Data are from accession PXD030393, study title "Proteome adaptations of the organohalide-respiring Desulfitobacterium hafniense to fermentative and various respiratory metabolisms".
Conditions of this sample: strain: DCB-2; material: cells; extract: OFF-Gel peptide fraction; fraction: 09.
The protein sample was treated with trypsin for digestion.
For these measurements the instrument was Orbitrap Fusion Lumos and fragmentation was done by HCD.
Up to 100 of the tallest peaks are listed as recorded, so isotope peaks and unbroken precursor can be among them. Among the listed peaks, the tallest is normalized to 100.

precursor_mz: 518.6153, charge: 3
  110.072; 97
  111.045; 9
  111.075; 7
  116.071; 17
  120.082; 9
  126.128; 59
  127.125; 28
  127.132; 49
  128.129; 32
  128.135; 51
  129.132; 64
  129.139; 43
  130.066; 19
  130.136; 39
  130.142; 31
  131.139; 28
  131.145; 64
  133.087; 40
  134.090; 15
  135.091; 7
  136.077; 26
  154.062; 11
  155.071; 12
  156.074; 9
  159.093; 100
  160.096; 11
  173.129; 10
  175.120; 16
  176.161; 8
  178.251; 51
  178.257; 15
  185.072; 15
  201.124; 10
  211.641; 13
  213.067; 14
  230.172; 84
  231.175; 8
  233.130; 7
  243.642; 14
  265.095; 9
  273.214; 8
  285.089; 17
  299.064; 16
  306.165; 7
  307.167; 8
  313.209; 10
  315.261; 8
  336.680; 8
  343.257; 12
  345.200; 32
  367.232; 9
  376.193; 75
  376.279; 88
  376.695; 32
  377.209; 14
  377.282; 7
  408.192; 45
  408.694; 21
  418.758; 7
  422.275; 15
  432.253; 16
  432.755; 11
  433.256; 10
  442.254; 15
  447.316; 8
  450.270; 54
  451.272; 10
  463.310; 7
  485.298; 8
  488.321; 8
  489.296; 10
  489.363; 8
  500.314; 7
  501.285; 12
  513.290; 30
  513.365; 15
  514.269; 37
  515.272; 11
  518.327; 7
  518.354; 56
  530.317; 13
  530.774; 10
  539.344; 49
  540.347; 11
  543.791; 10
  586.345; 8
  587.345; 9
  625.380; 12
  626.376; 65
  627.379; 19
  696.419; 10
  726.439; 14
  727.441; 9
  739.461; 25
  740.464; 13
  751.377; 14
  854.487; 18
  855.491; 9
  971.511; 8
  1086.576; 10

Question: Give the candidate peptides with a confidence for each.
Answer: (tmt)-M(ox)HWDLSYK(tmt)
Probability correct: 99%
Runners-up: none in contention

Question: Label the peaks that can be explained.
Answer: {"110.07": "immonium H", "111.08": "immonium H+i", "126.13": "tag reporter", "127.13": "tag reporter", "127.13": "tag reporter", "128.13": "tag reporter", "128.14": "tag reporter", "129.13": "tag reporter", "129.14": "tag reporter", "130.14": "tag reporter", "130.14": "tag reporter", "131.14": "tag reporter", "131.15": "tag reporter", "136.08": "immonium Y", "159.09": "immonium W", "160.10": "immonium W+i", "230.17": "intact tag", "231.18": "intact tag+i", "376.28": "y1", "377.21": "b1", "377.28": "y1+i", "408.19": "b4^2", "408.69": "b4^2+i", "450.27": "b2-CH4SO", "451.27": "b2-CH4SO+i", "514.27": "b2", "515.27": "b2+i", "539.34": "y2", "540.35": "y2+i", "626.38": "y3", "627.38": "y3+i", "739.46": "y4", "740.46": "y4+i", "751.38": "b4-CH4SO", "854.49": "y5", "855.49": "y5+i"}

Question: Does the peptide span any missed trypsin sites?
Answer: Zero.